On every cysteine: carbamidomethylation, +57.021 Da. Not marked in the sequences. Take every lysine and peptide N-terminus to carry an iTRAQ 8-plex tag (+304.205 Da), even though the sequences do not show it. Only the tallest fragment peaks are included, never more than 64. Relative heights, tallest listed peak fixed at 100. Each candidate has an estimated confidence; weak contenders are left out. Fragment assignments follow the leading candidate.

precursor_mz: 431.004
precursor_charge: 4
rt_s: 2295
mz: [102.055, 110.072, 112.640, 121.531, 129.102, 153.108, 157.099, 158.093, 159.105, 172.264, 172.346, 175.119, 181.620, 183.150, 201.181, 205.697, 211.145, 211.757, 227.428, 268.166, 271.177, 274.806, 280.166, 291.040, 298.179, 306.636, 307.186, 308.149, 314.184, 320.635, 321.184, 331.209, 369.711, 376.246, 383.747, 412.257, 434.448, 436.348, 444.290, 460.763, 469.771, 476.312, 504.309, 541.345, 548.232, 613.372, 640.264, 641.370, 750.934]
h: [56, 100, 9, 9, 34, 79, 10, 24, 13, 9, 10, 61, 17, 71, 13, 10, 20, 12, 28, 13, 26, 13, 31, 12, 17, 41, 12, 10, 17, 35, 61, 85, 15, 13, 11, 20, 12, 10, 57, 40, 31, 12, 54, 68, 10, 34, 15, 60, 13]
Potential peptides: no peptide assigned

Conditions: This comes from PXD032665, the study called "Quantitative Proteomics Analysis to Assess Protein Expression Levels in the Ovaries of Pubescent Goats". Species of origin: Capra hircus. The sample: strain: Anhui white goat; material: ovary; itraq mix: prepubertal and pubertal ovaries. Enzyme: trypsin. Tandem mass spectra were obtained on Q Exactive HF.